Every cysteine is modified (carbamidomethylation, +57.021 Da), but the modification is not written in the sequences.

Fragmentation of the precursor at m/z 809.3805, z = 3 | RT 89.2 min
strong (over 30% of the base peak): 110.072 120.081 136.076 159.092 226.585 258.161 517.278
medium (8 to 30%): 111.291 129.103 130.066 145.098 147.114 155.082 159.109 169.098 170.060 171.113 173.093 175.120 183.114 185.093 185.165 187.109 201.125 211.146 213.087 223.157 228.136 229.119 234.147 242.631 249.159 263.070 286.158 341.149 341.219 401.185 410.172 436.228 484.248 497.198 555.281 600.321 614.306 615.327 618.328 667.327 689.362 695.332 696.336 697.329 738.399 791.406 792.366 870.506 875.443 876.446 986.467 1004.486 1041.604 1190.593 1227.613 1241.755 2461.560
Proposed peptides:
* WVDFFNPDSQSVEWATPWSK | 99%
PTMs: none; Monoisotopic mass: 2425.1015 Da; Precursor error: +7.5 ppm; Matched intensity: 45%; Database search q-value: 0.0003
Peak assignments: imm. W at 159.092, imm. F at 120.081, y4 at 517.278, a2 at 258.161, y5 at 618.328, y6 at 689.362, y8 at 1004.486, y7 13C at 876.446, y7 at 875.443, y1-18 at 129.103, y1 at 147.114, internal DFF at 410.172, b3 at 401.185, y8-18 at 986.467, b5 at 695.332, y2 at 234.147, y10 at 1190.593, b2 at 286.158, a5 at 667.327, y5-18 at 600.321

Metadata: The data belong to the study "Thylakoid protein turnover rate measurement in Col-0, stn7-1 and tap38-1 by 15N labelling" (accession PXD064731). Derived from Arabidopsis thaliana. Experimental condition: strain: Col-0; genotype: wild type; treatment: 15N metabolic labelling. The enzyme used for digestion was trypsin. MS instrument: Orbitrap Exploris 240 | fragmentation: HCD.